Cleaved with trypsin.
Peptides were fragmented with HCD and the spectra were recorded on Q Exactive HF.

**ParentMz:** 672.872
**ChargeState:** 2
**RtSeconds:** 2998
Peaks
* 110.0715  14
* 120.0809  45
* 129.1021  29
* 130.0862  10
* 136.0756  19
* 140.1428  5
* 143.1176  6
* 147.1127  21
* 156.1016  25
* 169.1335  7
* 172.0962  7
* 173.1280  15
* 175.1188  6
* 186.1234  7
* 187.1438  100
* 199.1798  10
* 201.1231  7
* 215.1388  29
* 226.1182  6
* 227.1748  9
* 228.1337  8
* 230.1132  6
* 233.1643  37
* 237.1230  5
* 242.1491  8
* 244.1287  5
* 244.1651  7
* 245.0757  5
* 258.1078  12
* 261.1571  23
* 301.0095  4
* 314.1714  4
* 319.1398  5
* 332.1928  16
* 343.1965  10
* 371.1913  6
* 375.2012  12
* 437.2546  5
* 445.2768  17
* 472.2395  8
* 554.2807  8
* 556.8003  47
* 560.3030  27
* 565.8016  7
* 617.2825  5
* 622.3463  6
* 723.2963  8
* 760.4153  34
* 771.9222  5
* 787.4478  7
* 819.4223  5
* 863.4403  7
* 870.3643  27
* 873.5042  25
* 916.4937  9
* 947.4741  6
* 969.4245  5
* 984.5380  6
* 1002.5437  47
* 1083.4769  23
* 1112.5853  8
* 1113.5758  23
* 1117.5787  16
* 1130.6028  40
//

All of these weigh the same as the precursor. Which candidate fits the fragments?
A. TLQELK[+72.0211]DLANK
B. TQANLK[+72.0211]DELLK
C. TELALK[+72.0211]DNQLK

Candidate A: TLQELK[+72.0211]DLANK. Matching b and y ions: 15 for A, 3 for B and 2 for C.

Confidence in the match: 90%
Labelled peaks: 187.1438: a2; 1002.5437: y8; 556.8003: y9-H2O^2+; 1130.6028: y9; 760.4153: y6; 215.1388: b2; 129.1021: y1-H2O; 560.3030: y5; 873.5042: y7; 1113.5758: y9-NH3; 261.1571: y2; 147.1127: y1; 445.2768: y4; 332.1928: y3; 258.1078: internal QE; 343.1965: b3; 130.0862: y1-NH3; 472.2395: b4; 1112.5853: y9-H2O; 242.1491: internal LQ; 565.8016: y9^2+; 230.1132: internal QE-CO; 371.1913: internal LQE; 622.3463: y10^2+; 984.5380: y8-H2O; 437.2546: y7^2+; 244.1287: y2-NH3